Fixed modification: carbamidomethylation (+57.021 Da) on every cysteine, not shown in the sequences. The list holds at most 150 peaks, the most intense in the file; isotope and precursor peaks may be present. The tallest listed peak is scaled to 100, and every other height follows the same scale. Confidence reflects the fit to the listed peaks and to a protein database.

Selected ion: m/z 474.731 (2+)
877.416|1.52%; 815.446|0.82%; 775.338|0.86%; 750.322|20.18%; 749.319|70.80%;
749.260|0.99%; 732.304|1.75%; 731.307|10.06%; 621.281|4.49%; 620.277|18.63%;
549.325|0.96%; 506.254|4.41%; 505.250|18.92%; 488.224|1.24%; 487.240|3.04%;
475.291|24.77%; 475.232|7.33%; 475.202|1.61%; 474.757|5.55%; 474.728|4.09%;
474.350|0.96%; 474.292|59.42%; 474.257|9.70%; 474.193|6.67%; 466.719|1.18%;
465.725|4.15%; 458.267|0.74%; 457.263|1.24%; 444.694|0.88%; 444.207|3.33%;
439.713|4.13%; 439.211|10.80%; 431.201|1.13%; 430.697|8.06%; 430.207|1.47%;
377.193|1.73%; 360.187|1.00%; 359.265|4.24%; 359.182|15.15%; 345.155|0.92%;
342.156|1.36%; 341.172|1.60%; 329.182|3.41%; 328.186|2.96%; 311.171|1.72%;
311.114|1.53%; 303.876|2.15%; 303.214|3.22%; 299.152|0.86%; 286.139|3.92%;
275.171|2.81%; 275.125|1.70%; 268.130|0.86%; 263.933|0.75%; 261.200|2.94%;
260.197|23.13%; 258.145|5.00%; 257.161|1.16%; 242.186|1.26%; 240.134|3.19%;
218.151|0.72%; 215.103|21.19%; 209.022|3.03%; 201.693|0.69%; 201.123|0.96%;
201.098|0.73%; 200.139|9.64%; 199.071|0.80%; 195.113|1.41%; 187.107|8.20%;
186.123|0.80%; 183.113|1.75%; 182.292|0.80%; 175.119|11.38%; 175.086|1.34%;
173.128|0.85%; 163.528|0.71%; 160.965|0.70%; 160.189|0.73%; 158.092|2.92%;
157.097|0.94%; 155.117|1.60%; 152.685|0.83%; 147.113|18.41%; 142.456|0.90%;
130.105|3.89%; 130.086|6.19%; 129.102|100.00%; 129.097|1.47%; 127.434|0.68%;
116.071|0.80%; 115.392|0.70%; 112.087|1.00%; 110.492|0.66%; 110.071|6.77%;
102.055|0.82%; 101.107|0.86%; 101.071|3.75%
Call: AKEDQW[Oxidation]R
ID confidence: probable, 90%
Next best: none in contention
Modifications: oxidation on W6 | Protein: Myomesin-1 (MYOM1, P52179) | Protein's organism: Homo sapiens
Identified fragments:
175.12	y1 +R
377.19	y2 +W[Oxidation]
505.25	y3 +Q
620.28	y4 +D
749.32	y5 +E
877.42	y6 +K
439.21	y6^2
200.14	b2 +AK
329.18	b3 +E
444.21	b4 +D
158.09	y1-NH3
359.18	y2-H2O
487.24	y3-H2O
488.22	y3-NH3
731.31	y5-H2O
430.21	y6-H2O^2
430.70	y6-NH3^2
183.11	b2-NH3
311.17	b3-H2O
465.73	precursor-H2O^2
474.73	precursor^2
240.13	int KE-H2O
258.15	int KE
101.07	Q immonium
101.11	K immonium
102.06	E immonium
112.09	R-NH3 immonium
360.19	y2-H2O+i
431.20	y6-NH3^2+i
439.71	y6^2+i
506.25	y3+i
621.28	y4+i
732.30	y5-H2O+i
750.32	y5+i

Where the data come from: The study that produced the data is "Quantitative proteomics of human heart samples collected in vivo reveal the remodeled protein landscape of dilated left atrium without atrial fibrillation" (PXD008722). The sample is from Homo sapiens. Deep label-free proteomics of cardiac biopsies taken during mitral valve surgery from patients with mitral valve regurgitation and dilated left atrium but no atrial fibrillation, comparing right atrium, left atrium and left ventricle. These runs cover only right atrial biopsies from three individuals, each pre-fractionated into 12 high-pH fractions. Sample details: material: right atrium biopsy; clinical group: mitral valve regurgitation; fraction: 7. Peptides were generated by digestion with trypsin. Fragment spectra were generated by HCD and measured on Q Exactive.